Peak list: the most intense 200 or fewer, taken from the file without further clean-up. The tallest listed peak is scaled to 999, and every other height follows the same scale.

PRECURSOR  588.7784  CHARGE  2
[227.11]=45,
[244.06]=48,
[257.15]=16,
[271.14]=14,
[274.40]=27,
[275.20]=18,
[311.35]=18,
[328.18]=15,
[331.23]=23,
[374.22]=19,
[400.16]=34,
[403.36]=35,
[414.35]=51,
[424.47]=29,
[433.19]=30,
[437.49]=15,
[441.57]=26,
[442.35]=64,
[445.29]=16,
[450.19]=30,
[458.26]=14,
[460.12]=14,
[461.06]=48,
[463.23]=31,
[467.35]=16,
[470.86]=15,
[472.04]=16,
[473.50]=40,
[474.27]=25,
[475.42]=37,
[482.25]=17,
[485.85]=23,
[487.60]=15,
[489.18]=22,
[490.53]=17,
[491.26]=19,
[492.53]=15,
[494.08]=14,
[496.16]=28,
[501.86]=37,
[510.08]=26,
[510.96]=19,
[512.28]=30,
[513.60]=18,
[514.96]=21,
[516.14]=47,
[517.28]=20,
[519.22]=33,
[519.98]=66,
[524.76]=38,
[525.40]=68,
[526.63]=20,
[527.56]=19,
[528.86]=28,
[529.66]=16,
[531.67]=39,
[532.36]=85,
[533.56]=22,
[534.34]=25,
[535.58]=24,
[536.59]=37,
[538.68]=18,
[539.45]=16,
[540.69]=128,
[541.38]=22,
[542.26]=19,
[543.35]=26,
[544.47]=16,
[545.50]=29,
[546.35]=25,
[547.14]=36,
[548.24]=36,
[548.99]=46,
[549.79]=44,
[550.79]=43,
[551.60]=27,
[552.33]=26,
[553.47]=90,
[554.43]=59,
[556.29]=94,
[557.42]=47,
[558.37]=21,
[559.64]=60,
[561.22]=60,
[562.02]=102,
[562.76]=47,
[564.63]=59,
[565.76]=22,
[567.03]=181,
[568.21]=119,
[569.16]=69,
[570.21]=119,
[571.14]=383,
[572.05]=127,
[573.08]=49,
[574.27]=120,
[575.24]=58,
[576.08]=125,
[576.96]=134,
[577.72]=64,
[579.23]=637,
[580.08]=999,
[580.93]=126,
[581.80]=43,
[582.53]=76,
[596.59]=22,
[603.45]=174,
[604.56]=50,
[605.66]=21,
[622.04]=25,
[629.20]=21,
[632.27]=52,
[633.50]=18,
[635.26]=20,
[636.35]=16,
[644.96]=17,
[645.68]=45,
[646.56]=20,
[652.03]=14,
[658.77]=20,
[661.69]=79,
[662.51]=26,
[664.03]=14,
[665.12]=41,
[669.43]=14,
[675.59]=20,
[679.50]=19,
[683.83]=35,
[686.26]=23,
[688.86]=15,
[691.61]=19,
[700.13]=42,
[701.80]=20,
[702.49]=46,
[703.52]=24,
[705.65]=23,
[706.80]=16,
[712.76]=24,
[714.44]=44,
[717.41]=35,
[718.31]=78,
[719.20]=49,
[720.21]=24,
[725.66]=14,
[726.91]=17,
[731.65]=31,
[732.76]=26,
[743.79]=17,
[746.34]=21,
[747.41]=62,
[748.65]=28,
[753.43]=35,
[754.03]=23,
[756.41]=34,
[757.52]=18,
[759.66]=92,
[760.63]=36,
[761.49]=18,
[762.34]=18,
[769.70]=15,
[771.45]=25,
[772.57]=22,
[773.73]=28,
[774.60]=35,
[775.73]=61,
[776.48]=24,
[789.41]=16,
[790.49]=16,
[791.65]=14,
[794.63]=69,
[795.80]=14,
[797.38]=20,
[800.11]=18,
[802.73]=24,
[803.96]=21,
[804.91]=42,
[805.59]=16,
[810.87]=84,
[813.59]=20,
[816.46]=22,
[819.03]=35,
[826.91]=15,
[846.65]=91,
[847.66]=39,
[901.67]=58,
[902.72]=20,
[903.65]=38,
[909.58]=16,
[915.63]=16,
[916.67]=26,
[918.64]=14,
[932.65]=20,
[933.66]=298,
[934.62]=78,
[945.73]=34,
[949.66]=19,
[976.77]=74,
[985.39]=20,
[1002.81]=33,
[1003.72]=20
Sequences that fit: {"DQSSGVAEEVR": 0.99}
PTMs: none
Elemental formula: C46H77N15O21
Theoretical neutral mass: 1175.5418 Da
Backbone bonds with an ion: 8 of 10
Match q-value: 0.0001
Protein's organism: Selaginella moellendorffii
Observed mass: 1175.542 Da
Identified fragments:
- 274.40: y2
- 403.36: y3
- 532.36: y4
- 603.45: y5
- 702.49: y6
- 759.66: y7
- 846.65: y8
- 933.66: y9
- 331.23: b3
- 574.27: b6
- 556.29: b6-H2O
- 580.08: p-H2O 2+
- 533.56: y4 isotope
- 575.24: b6 isotope
- 604.56: y5 isotope
- 703.52: y6 isotope
- 760.63: y7 isotope
- 847.66: y8 isotope
- 934.62: y9 isotope

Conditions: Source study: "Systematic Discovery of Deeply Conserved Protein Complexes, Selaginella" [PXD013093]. Sample from Selaginella moellendorffii. Experimental condition: run type: fraction series; material: green tissue; extract: native protein extract, size exclusion chromatography; fraction: SEC fraction 26. The digesting enzyme was trypsin. Measurements were performed with Orbitrap Fusion Lumos as the instrument. MS2 resolution: low (0.5 m/z tolerance).